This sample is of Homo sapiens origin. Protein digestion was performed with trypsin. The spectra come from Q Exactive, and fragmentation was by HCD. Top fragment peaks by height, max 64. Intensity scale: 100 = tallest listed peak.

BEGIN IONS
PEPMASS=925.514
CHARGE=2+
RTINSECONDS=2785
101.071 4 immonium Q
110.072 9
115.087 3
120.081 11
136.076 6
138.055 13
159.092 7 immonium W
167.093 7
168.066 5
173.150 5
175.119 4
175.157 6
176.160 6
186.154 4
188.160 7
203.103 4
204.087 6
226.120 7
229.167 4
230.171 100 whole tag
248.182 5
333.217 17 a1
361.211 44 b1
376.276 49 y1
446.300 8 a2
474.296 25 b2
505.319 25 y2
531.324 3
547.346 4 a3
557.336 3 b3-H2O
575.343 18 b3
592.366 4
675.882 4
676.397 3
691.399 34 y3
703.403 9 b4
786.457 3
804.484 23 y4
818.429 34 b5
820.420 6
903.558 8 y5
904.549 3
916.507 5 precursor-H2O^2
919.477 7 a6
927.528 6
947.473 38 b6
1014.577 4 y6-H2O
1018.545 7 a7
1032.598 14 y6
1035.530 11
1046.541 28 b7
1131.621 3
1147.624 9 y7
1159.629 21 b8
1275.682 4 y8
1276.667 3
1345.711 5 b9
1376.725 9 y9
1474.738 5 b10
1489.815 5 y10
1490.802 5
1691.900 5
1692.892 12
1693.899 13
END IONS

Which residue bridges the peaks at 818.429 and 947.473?
Difference 129.044, in line with glutamate (E) (residue mass 129.043).

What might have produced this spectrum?
[+229.1629]-MLTQDEVLWEK[+229.1629]
Estimated probability: 99%

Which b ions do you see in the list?
b1, b2, b3, b4, b5, b6, b7, b8, b9 and b10.